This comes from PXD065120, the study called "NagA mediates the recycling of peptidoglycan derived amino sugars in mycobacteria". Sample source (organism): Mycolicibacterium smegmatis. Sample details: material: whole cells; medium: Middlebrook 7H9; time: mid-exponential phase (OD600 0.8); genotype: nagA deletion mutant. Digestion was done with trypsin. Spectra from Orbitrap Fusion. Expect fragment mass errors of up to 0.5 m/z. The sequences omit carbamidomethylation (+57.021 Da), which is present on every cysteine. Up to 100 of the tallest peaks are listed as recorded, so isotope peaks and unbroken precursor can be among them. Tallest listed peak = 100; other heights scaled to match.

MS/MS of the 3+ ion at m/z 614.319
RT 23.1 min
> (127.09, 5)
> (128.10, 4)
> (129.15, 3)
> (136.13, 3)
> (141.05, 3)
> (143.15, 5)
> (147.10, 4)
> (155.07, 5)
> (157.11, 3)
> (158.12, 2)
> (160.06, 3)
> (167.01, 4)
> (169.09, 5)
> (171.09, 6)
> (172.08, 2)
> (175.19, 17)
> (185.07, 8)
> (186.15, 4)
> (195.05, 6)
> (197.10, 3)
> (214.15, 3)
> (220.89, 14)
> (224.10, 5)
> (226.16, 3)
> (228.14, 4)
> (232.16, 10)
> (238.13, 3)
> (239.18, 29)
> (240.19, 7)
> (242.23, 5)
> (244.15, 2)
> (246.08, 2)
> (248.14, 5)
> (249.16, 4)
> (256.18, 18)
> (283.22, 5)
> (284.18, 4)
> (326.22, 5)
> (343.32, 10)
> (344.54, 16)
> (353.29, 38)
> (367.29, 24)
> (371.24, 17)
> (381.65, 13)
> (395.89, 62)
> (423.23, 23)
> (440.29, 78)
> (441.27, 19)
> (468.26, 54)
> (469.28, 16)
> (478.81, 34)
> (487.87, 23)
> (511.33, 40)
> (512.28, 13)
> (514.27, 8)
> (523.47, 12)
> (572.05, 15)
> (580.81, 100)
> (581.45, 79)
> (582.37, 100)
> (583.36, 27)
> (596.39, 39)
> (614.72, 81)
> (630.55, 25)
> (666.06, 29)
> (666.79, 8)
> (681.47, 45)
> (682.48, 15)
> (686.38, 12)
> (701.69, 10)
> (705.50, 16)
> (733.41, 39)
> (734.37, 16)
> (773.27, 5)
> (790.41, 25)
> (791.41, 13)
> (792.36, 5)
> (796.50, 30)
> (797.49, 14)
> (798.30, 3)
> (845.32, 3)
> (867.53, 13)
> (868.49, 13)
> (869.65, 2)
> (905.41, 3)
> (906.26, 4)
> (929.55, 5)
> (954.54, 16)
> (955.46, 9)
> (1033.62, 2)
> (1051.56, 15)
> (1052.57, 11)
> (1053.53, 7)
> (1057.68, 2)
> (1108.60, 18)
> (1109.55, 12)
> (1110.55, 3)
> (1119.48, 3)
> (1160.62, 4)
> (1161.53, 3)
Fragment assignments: 175.19 (y1), 246.08 (y2), 343.32 (y3), 440.29 (y4), 220.89 (y4^2), 511.33 (y5), 582.37 (y6), 681.47 (y7), 796.50 (y8), 867.53 (y9), 954.54 (y10), 1051.56 (y11), 1108.60 (y12), 256.18 (b2), 353.29 (b3), 468.26 (b4), 596.39 (b5), 733.41 (b6), 367.29 (b6^2), 790.41 (b7), 395.89 (b7^2), 487.87 (b9^2), 523.47 (b10^2), 1160.62 (b11), 580.81 (b11^2), 630.55 (b12^2), 666.06 (b13^2), 701.69 (b14^2), 157.11 (y1-H2O), 326.22 (y3-NH3), 423.23 (y4-NH3), 1033.62 (y11-H2O), 239.18 (b2-NH3), 478.81 (b9-H2O^2), 514.27 (b10-H2O^2), 572.05 (b11-H2O^2), 441.27 (y4 M+1), 469.28 (b4 M+1), 512.28 (y5 M+1), 583.36 (y6 M+1), 682.48 (y7 M+1), 734.37 (b6 M+1), 791.41 (b7 M+1), 797.49 (y8 M+1), 955.46 (y10 M+1), 1052.57 (y11 M+1), 1109.55 (y12 M+1), 1161.53 (b11 M+1)
Leading candidate: VRPDQHGPSADVAAPPAR
ID confidence: 0.99
Competing matches: none in contention
PTMs: none | Chemical formula: C78H125N27O25 | Calculated monoisotopic mass: 1839.9340 Da | Matched intensity: 73% | Cleavages seen: 16 of 17 | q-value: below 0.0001 | Order not fixed by the main ion series: V1-R2